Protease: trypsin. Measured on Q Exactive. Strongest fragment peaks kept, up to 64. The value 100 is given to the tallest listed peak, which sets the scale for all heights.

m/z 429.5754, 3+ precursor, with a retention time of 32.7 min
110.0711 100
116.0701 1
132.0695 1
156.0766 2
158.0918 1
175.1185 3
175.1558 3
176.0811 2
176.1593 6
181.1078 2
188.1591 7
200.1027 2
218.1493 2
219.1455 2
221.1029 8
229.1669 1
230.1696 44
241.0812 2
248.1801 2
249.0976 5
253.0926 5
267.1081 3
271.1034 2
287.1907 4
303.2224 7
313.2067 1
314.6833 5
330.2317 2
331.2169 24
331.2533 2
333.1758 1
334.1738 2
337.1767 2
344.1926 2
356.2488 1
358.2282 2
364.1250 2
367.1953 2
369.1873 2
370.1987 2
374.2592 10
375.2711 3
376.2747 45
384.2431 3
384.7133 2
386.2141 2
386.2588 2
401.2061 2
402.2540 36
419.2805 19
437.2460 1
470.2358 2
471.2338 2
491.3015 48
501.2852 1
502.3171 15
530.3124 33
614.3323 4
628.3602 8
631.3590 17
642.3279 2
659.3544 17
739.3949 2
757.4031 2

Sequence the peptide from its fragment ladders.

Precursor record: m/z 429.5754 | charge 3+ | neutral mass 1285.704 Da.

Reading the y ions from the C-terminus, with water plus a proton (19.018) as the start:
y1 376.2747: +357.2569 = K(+229.16)
y2 491.3015: +115.0268 = D
y3 628.3602: +137.0587 = H
y4 757.4031: +129.0429 = E
How far from the last y ion to MH+? 529.31 = a gap, left open

b ions read from the N-terminal end; the starting point is a proton (1.007):
b1 331.2169: +330.2096 = T with the terminal +229.16
b2 402.2540: +71.0371 = A
b3 530.3124: +128.0584 = Q
b4 659.3544: +129.0420 = E
MH+ minus water minus the last b ion: 609.35 = a gap, left open

The assignment is [TMT6plex]-TAQEHDK[TMT6plex], and calculation gives its mass as 1285.703 Da.

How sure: secure
Marked peaks:
* 376.2747 = y1 +K[TMT6plex]
* 491.3015 = y2 +D
* 628.3602 = y3 +H
* 314.6833 = y3^2+
* 757.4031 = y4 +E
* 331.2169 = b1 +[TMT6plex]-T
* 402.2540 = b2 +A
* 530.3124 = b3 +Q
* 659.3544 = b4 +E
* 739.3949 = y4-H2O
* 370.1987 = y4-H2O^2+
* 470.2358 = y6-NH3^2+
* 384.2431 = b2-H2O
* 642.3279 = b4-NH3
* 303.2224 = a1
* 374.2592 = a2
* 502.3171 = a3
* 631.3590 = a4
* 200.1027 = int(AQ)
* 249.0976 = int(EH-H2O)
* 253.0926 = int(HD)
* 267.1081 = int(EH)
* 110.0711 = immonium H
* 230.1696 = cleaved tag